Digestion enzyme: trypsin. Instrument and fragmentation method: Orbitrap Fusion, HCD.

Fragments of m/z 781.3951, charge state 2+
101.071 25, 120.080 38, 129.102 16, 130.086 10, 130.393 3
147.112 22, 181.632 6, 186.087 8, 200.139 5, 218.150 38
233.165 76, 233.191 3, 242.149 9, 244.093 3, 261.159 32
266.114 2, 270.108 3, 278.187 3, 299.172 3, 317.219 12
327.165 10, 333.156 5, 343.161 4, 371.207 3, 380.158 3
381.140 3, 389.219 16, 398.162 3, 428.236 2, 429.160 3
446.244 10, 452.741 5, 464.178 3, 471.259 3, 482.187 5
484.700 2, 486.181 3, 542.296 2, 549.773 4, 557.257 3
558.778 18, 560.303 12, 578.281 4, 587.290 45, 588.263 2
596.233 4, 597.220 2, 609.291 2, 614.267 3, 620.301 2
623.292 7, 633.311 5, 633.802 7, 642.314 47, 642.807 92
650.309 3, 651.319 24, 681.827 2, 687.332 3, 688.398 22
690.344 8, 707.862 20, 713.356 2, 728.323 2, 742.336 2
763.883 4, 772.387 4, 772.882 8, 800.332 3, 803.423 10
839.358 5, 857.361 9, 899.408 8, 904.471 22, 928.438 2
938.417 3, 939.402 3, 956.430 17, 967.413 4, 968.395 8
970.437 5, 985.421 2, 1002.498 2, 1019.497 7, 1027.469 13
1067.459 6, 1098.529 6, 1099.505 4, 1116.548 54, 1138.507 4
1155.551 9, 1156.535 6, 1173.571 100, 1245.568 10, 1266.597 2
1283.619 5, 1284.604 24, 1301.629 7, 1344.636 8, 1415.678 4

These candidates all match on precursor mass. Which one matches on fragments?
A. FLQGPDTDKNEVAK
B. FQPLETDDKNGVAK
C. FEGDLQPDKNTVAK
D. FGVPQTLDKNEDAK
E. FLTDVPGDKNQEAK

A, FLQGPDTDKNEVAK. Matched ions (b and y): 22 for A, 8 for B, 8 for C, 5 for D and 8 for E.

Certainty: secure
Assigned peaks:
  1173.571 y11
  642.807 y12-NH3++
  233.165 a2
  642.314 y12-H2O++
  587.290 y11++
  120.080 imm(F)
  218.150 y2
  261.159 b2
  101.071 imm(Q)
  1284.604 y12-NH3
  651.319 y12++
  688.398 y6
  904.471 y8
  147.112 y1
  707.862 y13++
  389.219 b3
  129.102 y1-H2O
  317.219 y3
  560.303 y5
  446.244 b4
  803.423 y7
  130.086 y1-NH3
  1245.568 b11
  242.149 internal LQ
  857.361 b8-NH3
  1155.551 y11-H2O
  1344.636 b12
  186.087 internal QG
  772.882 precursor-NH3++
  623.292 b11++
  1301.629 y12
  1019.497 y9
  1156.535 y11-NH3
  1098.529 b10-H2O
  1283.619 y12-H2O
  200.139 y2-H2O
  452.741 y8++
  1415.678 b13
  772.387 precursor-H2O++
  578.281 y11-H2O++
  343.161 internal NEV
  1099.505 b10-NH3
  557.257 internal PDTDK
  299.172 internal LQG
  429.160 internal PDTD
  371.207 b3-H2O
  471.259 internal KNEV
  270.108 internal GPD
  244.093 internal NE
  1002.498 b9
  542.296 y5-H2O
  742.336 b7-NH3